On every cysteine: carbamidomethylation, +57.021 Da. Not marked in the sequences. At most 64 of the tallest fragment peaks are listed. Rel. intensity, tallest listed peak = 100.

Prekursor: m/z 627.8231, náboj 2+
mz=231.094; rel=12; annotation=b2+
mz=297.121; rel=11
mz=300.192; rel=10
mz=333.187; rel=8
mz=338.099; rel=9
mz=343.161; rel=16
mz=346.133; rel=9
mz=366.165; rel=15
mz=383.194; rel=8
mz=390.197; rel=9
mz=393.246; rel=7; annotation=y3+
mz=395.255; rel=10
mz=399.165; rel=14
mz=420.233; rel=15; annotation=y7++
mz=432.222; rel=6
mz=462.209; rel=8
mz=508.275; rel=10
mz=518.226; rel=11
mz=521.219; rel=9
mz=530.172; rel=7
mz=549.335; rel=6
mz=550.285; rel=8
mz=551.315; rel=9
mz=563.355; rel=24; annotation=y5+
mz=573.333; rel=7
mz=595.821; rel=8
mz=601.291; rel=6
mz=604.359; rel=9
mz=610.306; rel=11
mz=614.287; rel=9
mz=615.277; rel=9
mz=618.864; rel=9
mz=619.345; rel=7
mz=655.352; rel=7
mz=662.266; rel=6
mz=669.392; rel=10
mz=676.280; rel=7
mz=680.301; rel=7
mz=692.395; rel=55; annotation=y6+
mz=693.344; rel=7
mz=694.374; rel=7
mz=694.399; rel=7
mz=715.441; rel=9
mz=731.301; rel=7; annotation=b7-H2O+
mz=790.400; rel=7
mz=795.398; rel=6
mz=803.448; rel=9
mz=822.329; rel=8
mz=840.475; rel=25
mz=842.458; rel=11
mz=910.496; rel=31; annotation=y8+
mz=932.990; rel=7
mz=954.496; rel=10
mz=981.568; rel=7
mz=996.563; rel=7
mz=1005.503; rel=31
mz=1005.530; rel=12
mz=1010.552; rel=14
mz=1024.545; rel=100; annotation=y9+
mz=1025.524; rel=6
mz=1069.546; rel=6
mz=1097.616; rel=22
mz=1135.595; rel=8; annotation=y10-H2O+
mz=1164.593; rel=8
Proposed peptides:
* TENAFEGIVFK (prob. 99%)
Mods: none
Theoretical neutral mass: 1253.6292 Da
Precursor error: +1.9 ppm
Matched intensity: 33%
Bond coverage: 6 of 10
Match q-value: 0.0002
Order not fixed by the main ion series: T1-E2, G7-I8, V9-K11

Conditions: The sample was prepared from Flavobacterium johnsoniae. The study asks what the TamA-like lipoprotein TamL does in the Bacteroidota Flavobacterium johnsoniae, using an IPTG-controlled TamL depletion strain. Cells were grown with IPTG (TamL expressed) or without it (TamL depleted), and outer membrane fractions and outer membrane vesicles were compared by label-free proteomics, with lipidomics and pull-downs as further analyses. Conditions of this sample: medium: CYE medium. Protein cleavage by trypsin. Acquired on timsTOF Pro.